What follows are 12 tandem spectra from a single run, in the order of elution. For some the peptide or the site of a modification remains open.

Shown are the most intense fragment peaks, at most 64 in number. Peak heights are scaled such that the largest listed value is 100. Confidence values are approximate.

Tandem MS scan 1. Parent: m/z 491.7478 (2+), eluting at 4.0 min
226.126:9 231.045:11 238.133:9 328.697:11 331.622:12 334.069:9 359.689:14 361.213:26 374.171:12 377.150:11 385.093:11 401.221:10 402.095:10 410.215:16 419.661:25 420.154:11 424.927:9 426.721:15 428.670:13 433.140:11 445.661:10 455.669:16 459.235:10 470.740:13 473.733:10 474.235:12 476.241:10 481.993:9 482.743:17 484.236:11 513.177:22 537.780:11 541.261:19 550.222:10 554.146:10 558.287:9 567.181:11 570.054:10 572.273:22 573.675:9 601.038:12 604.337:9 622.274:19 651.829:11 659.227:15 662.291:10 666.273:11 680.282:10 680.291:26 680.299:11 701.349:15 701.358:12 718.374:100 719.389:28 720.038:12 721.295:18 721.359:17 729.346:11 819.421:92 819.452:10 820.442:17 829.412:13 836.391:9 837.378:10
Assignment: YTNKDVDK
Confidence in the match: almost certain, 99%
Calculated monoisotopic mass: 981.4767 Da | Backbone bonds with an ion: 7 of 7
Fragment annotation: y6^2+ 359.689 | y3 361.213 | y7^2+ 410.215 | y4 476.241 | p-H2O^2+ 482.743 | y5 604.337 | b5 622.274 | y6-NH3 701.349 | y6 718.374 | b6 721.359 | y7 819.421 | b7 836.391

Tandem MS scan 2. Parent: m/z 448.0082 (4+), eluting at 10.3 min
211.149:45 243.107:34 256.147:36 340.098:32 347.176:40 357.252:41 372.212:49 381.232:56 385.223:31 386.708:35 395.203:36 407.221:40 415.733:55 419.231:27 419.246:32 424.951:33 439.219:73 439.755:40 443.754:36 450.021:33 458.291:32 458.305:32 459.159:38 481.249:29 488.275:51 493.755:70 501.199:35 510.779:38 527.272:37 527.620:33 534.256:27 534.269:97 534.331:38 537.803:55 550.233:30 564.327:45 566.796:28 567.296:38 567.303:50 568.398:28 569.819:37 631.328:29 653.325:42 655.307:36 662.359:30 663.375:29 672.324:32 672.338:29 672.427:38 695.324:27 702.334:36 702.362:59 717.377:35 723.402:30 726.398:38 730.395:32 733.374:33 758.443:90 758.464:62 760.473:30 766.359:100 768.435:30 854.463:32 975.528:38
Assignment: RVYDKVQNEAKTPLK
Confidence in the match: highly likely, 90%
Calculated monoisotopic mass: 1787.9894 Da | Backbone bonds with an ion: 6 of 14
Fragment annotation: y3 357.252 | b6-H2O^2+ 372.212 | y7-NH3^2+ 385.223 | b3 419.246 | p-NH3^4+ 443.754 | y4 458.291 | b8-NH3^2+ 493.755 | b4 534.269 | y10^2+ 564.327 | b9^2+ 566.796 | b9^2+ M+1 567.296 | b5 662.359

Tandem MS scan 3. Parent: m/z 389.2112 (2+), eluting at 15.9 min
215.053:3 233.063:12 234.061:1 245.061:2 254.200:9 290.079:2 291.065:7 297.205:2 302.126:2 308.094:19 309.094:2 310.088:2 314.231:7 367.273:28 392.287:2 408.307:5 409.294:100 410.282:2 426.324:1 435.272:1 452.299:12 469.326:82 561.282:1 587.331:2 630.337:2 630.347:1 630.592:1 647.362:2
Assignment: SKLASNGT
Confidence in the match: about even, 60%
Alternative assignments: none of these (about even, 40%)
Fragment annotation: no ion series assigned

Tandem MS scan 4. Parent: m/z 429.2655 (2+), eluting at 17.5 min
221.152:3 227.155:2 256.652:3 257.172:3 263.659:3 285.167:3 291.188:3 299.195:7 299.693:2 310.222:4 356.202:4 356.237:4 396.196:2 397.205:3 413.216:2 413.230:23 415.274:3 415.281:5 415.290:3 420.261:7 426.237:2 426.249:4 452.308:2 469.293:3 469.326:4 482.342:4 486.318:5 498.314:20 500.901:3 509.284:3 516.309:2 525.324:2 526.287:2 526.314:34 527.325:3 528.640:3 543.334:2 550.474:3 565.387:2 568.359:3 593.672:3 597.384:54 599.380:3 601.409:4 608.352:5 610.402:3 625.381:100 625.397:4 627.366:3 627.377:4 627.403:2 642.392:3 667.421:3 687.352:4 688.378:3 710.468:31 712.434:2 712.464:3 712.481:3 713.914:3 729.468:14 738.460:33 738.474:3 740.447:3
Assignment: GAQRLVLT
Confidence in the match: almost certain, 99%
Calculated monoisotopic mass: 856.5131 Da | Backbone bonds with an ion: 6 of 7
Fragment annotation: b5^2+ 263.659 | int QR 285.167 | b4 413.230 | p-H2O^2+ 420.261 | int AQRL 469.293 | b5-NH3 509.284 | b5 526.314 | a6 597.384 | y5 601.409 | b6-NH3 608.352 | b6 625.381 | a7 710.468 | y6-NH3 712.434 | y6 729.468 | b7 738.474

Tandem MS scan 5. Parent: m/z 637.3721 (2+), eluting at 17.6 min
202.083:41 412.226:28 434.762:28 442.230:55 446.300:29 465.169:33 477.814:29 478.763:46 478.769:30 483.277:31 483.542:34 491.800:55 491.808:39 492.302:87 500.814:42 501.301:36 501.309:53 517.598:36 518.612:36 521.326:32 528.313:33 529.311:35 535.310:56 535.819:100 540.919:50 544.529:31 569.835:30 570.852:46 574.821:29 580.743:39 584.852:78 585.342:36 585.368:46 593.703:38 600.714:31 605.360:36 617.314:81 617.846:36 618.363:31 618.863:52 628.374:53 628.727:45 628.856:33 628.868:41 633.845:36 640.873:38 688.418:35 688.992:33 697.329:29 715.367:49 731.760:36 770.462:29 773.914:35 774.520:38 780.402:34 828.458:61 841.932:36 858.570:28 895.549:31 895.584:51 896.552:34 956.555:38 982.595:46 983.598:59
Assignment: SVSPSKEIKIVS
Confidence in the match: almost certain, 99%
Calculated monoisotopic mass: 1272.7289 Da | Backbone bonds with an ion: 7 of 11
Fragment annotation: int PSKE 442.230 | y4 446.300 | b9^2+ 478.769 | y9-H2O^2+ 491.800 | y9-NH3^2+ 492.302 | y9^2+ 500.814 | b10^2+ 535.310 | y10-NH3^2+ 535.819 | b11^2+ 584.852 | y11-NH3^2+ 585.342 | p-H2O^2+ 628.374 | p-NH3^2+ 628.856 | y6 688.418 | b7 715.367 | b8 828.458 | b9 956.555 | y9-H2O 982.595 | y9-NH3 983.598

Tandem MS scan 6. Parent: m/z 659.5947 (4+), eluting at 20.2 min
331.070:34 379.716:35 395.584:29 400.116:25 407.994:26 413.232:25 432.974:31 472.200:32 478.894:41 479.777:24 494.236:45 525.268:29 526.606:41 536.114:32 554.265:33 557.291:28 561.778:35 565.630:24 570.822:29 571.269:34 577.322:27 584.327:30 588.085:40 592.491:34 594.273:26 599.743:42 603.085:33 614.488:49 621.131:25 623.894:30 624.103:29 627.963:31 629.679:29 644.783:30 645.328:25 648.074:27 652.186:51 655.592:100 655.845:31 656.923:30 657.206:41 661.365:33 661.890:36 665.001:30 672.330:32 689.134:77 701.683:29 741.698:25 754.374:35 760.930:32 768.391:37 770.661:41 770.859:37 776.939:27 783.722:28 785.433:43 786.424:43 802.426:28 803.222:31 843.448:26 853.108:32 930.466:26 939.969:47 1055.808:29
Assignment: RGGEKVGEHNGGRDLDSLHSFVLR
Confidence in the match: about even, 60%
Alternative assignments: none of these (about even, 40%)
Fragment annotation: y6^2+ 379.716 | y8^2+ 479.777 | b19^3+ 672.330 | y14^2+ 786.424 | y15^2+ 843.448 | b18-H2O^2+ 930.466

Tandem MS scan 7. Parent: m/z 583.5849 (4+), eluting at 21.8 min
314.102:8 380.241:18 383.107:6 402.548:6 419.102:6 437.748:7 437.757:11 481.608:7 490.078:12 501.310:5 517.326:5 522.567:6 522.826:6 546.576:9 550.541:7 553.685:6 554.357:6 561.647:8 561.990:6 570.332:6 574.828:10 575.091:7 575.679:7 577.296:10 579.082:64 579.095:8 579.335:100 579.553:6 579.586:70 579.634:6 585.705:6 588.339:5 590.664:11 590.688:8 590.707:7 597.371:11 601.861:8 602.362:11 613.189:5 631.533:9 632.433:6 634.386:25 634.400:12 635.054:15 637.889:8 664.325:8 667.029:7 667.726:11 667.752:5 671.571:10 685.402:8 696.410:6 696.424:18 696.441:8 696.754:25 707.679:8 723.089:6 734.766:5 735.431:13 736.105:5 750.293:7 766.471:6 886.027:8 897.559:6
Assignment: EDSVIEKSLKSLKDKNKKLE
Confidence in the match: highly likely, 90%
Calculated monoisotopic mass: 2330.3057 Da | Backbone bonds with an ion: 7 of 19
Fragment annotation: b3-H2O 314.102 | y6^2+ 380.241 | y7^2+ 437.757 | y18^4+ 522.567 | y14^3+ 553.685 | p-H2O^4+ 579.082 | p-NH3^4+ 579.335 | p-NH3^4+ M+1 579.586 | y10^2+ 601.861 | y10^2+ M+1 602.362 | y16^3+ 634.386 | y18^3+ 696.424 | y18^3+ M+1 696.754 | y19^3+ 734.766 | y15-NH3^2+ 886.027

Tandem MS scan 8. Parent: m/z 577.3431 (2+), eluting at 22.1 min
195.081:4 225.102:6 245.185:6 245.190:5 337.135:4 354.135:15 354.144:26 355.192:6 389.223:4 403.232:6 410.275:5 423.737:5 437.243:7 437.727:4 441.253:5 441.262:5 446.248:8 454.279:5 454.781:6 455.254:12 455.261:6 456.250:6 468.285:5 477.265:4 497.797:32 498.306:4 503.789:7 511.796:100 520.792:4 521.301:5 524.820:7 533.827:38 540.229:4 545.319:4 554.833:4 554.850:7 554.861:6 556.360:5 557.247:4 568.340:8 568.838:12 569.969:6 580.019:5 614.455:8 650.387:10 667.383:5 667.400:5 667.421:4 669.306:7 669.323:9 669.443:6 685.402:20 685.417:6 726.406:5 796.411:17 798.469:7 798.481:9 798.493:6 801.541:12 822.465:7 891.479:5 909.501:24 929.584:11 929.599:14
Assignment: SHEWKKLIL
Confidence in the match: almost certain, 99%
Calculated monoisotopic mass: 1152.6655 Da | Backbone bonds with an ion: 7 of 8
Fragment annotation: b2 225.102 | y2 245.185 | b3 354.144 | b7-H2O^2+ 446.248 | b7^2+ 455.254 | b8^2+ 511.796 | y8-H2O^2+ 524.820 | y8^2+ 533.827 | b4 540.229 | int WKKL 556.360 | p-H2O^2+ 568.340 | p-NH3^2+ 568.838 | y5 614.455 | b6 796.411 | b7-H2O 891.479 | b7 909.501 | y7 929.584

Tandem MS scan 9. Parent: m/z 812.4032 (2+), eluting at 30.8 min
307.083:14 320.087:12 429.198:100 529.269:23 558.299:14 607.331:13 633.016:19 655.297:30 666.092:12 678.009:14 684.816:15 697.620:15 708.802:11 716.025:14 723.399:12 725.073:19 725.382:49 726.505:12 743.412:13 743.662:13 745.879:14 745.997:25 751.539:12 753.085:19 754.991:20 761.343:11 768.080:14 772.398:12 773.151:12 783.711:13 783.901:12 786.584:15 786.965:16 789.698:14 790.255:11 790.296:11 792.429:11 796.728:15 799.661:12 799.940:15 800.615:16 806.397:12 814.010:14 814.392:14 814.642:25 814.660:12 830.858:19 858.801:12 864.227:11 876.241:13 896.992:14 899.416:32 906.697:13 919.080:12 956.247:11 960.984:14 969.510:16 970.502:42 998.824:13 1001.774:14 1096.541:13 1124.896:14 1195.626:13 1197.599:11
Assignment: KDVGEPVPFPEPPES
Confidence in the match: highly likely, 90%
Calculated monoisotopic mass: 1622.7828 Da | Backbone bonds with an ion: 4 of 14
Fragment annotation: y4 429.198 | b5 529.269 | y6 655.297 | b7 725.382 | y8 899.416 | b9 969.510

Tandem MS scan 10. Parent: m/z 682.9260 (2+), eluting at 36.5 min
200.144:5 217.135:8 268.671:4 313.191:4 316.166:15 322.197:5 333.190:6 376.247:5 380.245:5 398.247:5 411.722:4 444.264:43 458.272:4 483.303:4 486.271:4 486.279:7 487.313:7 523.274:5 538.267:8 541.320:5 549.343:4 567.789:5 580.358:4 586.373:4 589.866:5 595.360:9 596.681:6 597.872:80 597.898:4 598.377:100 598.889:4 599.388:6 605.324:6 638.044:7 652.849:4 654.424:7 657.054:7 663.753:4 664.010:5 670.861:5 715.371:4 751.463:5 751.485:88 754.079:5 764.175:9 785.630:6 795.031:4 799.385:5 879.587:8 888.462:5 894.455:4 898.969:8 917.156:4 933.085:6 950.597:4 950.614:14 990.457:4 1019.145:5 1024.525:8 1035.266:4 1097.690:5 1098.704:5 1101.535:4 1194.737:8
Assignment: GIPFAKPPVGLLR
Confidence in the match: almost certain, 99%
Calculated monoisotopic mass: 1363.8340 Da | Backbone bonds with an ion: 6 of 12
Fragment annotation: int PFA 316.166 | y7^2+ 376.247 | int PFAK 444.264 | b5 486.271 | y10^2+ 549.343 | y11^2+ 597.872 | y11^2+ M+1 598.377 | y6 654.424 | y7 751.485 | y8 879.587 | y9 950.614 | y10 1097.690 | y11 1194.737

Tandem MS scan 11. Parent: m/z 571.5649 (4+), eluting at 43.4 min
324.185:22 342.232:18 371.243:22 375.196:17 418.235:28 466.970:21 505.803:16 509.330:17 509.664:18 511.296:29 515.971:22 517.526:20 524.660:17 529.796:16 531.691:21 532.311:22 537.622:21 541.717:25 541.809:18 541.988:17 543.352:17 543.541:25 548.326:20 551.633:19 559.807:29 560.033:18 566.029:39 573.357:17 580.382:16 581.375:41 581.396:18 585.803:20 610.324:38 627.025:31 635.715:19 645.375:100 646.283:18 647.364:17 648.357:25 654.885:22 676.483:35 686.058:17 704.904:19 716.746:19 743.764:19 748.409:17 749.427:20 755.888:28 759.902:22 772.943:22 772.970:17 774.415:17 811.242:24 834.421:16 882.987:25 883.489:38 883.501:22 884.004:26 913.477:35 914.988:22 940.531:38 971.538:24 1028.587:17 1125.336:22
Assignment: PMILGYWNVRGLTHPIRM(+15.99)L
Confidence in the match: highly likely, 90%
Calculated monoisotopic mass: 2282.2180 Da | Backbone bonds with an ion: 6 of 18
Fragment annotation: y3-CH4SO 371.243 | y4 548.326 | y15^3+ 610.324 | y5 645.375 | y11^2+ 654.885 | y15-CH4SO^2+ 882.987 | y7 883.489 | y15^2+ 914.988 | y16^2+ 971.538

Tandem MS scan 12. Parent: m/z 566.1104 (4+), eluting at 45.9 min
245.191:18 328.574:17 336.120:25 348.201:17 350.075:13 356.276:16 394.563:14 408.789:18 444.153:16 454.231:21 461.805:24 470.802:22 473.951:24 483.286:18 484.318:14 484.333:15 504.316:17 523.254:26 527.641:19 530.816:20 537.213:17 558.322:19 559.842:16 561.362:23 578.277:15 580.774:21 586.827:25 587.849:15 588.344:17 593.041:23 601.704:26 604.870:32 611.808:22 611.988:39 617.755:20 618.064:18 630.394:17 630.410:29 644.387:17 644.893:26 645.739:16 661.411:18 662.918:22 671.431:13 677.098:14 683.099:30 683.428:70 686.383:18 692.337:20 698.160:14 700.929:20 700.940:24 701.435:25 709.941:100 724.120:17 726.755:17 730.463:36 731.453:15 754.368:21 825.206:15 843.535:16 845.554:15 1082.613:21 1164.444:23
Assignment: TIIRFVLPLQDHTIKKLLL
Confidence in the match: highly likely, 90%
Calculated monoisotopic mass: 2260.4035 Da | Backbone bonds with an ion: 6 of 18
Fragment annotation: int PLQD 454.231 | b8-H2O^2+ 461.805 | b8^2+ 470.802 | b4 484.318 | y10^2+ 604.870 | y11^2+ 661.411 | y17^3+ 683.099 | y17^3+ M+1 683.428 | int PLQDHT 692.337 | y12-H2O^2+ 700.940 | y12-NH3^2+ 701.435 | y12^2+ 709.941 | b6 730.463 | b7 843.535

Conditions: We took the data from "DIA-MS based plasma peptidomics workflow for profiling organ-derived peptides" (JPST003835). Sample organism: Mus musculus. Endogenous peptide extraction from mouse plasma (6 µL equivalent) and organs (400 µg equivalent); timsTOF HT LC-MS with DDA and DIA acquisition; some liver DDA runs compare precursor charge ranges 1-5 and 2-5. Experimental condition: material: liver; extract: endogenous peptide extract. The spectra come from peptides that were not subjected to protease digestion. Data acquired on timsTOF HT.